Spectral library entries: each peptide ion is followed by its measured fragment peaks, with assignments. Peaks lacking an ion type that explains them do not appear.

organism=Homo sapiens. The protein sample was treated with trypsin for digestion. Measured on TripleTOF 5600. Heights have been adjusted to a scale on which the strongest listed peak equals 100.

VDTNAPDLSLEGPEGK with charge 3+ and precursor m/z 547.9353
[
#1 peak 86.098 68 [imm(L/I)]
#2 peak 204.134 27 [y2]
#3 peak 215.104 25 [b2]
#4 peak 326.174 17 [internal PDL]
#5 peak 402.163 36 [internal DTNA]
#6 peak 484.203 15 [b5-NH3]
#7 peak 487.257 100 [y5]
#8 peak 501.235 19 [b5]
#9 peak 598.286 27 [b6]
#10 peak 599.261 13 [y6-NH3]
#11 peak 616.290 90 [y6]
#12 peak 696.292 14 [b7-NH3]
#13 peak 713.320 28 [b7]
#14 peak 729.372 17 [y7]
#15 peak 809.374 14 [b8-NH3]
#16 peak 816.396 19 [y8]
#17 peak 895.409 28 [b9-H2O]
]
ID confidence: 99%